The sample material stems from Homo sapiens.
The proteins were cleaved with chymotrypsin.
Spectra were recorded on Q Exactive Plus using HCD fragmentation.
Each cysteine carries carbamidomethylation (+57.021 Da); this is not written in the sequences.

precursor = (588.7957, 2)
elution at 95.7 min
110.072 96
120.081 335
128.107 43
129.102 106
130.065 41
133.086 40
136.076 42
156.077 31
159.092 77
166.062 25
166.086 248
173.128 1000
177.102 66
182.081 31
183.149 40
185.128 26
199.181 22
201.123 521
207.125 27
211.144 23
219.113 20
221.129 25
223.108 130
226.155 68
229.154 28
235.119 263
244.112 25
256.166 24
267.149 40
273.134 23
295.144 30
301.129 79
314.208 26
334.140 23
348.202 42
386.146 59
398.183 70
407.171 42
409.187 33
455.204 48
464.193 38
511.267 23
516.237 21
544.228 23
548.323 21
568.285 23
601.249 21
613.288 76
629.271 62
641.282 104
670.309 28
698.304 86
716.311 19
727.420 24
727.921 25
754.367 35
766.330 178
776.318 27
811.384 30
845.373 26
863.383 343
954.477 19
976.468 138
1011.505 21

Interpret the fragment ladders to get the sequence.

The precursor is at m/z 588.7957, its charge is 2+, and its neutral mass is 1175.577 Da.

Take water plus a proton (19.018) as the start and read the y series from the C-terminus:
y1 166.086: +147.068 = F
y2 223.108: +57.022 = G
y3 409.187: +186.079 = W
y5 629.271: +220.084 = a gap that fits G + Y (order open)
y6 766.330: +137.059 = H
y7 863.383: +97.053 = P
y8 976.468: +113.085 = L/I
From: last y ion; to: whole peptide (MH+); difference: 200.12 = a gap that fits L/I + S, or T + V (order open)

In the b series, reading runs from the N-terminus and begins at a proton (1.007):
b2 201.123: +200.116 = a gap that fits L/I + S, or T + V (order open)
b3 314.208: +113.085 = L/I
b5 548.323: +234.115 = a gap that fits A + Y, or F + S, or H + P (order open)
b ion 954.477: +406.154 = an open gap
b ion 1011.505: +57.028 = G
Spacing between the final b ion and MH+ minus water: 147.07 = F

So far the sequence reads [gap 200.116]LPH[gap 220.084]WGF, with masses in place of the unread parts. Leu and Ile weigh the same, so both are written L.

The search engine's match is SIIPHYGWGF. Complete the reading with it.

SI weighs 200.116, for the gap of 200.116.
YG weighs 220.085, for the gap of 220.084.
The whole peptide comes to 1175.576 Da, against 1175.577 measured.

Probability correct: 99%
Fragment annotation: imm. H (110.072) | imm. F (120.081) | imm. Y (136.076) | imm. W (159.092) | y1 (166.086) | a2 (173.128) | IP-CO internal (183.149) | b2 (201.123) | PH-CO internal (207.125) | IP internal (211.144) | y2 (223.108) | PH internal (235.119) | HY-CO internal (273.134) | HY internal (301.129) | b3 (314.208) | IPH internal (348.202) | PHY internal (398.183) | YGW internal (407.171) | y3 (409.187) | PHYG internal (455.204) | YGWG internal (464.193) | IPHY internal (511.267) | HYGW internal (544.228) | b5 (548.323) | y5 (629.271) | PHYGW internal (641.282) | PHYGWG internal (698.304) | y6 (766.330) | y7 (863.383) | b8 (954.477) | y8 (976.468) | b9 (1011.505)